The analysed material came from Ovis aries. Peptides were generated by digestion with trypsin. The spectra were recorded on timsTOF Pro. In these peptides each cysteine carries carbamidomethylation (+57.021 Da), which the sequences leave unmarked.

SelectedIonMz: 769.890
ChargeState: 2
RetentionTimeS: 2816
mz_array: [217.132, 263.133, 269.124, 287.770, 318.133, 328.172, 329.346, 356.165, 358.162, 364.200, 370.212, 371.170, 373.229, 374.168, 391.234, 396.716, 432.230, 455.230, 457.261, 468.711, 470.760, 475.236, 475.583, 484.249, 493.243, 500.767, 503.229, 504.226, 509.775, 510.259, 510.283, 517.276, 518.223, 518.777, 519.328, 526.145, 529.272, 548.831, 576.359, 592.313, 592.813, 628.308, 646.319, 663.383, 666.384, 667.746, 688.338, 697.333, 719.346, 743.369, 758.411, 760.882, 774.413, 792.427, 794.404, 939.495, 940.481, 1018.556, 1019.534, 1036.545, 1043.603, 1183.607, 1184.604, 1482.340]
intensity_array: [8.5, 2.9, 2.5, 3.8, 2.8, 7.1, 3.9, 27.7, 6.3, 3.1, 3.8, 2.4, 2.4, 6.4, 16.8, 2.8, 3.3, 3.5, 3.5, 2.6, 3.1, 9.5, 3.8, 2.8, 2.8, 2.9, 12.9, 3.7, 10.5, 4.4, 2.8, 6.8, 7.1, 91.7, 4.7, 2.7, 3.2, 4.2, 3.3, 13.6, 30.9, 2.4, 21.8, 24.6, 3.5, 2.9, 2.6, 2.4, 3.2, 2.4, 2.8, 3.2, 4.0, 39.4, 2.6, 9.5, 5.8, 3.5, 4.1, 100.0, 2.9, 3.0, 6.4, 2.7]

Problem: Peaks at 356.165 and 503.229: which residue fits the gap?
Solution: Spacing 147.064 -> phenylalanine (F), residue mass 147.068.

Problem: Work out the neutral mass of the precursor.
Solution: M = (m/z − 1.00728) × 2 = 1537.765 Da.

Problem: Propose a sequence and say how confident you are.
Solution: [Gln->pyro-Glu]-QMLFPFESGKPFK, firm

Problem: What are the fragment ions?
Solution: 1036.545 y(9), 518.777 y(9)++, 792.427 y(7), 356.165 b(3), 663.383 y(6), 646.319 internal-PFESGK, 391.234 y(3), 592.313 y(10)++, 503.229 b(4), 509.775 y(9)-H2O++, 939.495 y(8), 475.236 a(4), 328.172 a(3), 518.223 internal-PFESG, 374.168 internal-PFE, 519.328 y(4), 510.259 y(9)-NH3++, 774.413 y(7)-H2O, 370.212 internal-SGKP, 760.882 precursor-H2O++, 1183.607 y(10), 396.716 y(7)++

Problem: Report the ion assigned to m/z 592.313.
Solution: Assignment for m/z 592.313: y(10)++, i.e. the last 10 residues (FPFESGKPFK), charge 2+.

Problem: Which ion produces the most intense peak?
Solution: The peak at m/z 1036.545 belongs to y(9), i.e. the last 9 residues (PFESGKPFK), charge 1+.